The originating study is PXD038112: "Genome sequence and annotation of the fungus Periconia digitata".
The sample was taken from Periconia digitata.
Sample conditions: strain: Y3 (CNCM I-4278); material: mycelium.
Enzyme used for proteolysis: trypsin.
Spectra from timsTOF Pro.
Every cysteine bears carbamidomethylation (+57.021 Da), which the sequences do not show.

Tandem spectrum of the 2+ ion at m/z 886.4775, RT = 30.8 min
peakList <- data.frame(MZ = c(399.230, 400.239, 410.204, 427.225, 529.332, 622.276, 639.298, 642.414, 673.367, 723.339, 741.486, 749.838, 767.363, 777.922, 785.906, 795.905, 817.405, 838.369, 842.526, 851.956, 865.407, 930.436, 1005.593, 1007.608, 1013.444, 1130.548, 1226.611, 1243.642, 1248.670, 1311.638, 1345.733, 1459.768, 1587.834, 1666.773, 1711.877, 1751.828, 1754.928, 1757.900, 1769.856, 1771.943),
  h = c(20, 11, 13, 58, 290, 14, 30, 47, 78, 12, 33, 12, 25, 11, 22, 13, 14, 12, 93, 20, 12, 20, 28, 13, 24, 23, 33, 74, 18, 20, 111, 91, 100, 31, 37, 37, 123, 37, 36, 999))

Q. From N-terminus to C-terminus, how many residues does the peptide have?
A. Number of residues: 16.

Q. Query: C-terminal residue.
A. That is lysine (K).

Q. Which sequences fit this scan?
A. ALQNPDQYTVIPATIK [near certain, 99%]

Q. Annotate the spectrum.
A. 529.332 [y5+], 642.414 [y6+], 741.486 [y7+], 842.526 [y8+], 1005.593 [y9+], 1248.670 [y11+], 1345.733 [y12+], 673.367 [y12++], 1459.768 [y13+], 1587.834 [y14+], 427.225 [b4+], 639.298 [b6+], 767.363 [b7+], 930.436 [b8+], 1130.548 [b10+], 1243.642 [b11+], 785.906 [y14-NH3++], 410.204 [b4-NH3+], 622.276 [b6-NH3+], 1013.444 [b9-H2O+], 1226.611 [b11-NH3+], 399.230 [a4+], 1771.943 [precursor+]

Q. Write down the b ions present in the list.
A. b4, b6, b7, b8, b10 and b11.

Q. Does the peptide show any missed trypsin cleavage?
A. There are none.

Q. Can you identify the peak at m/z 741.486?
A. The ion observed at m/z 741.486 is y7+. It represents the last 7 residues (VIPATIK), charge 1+.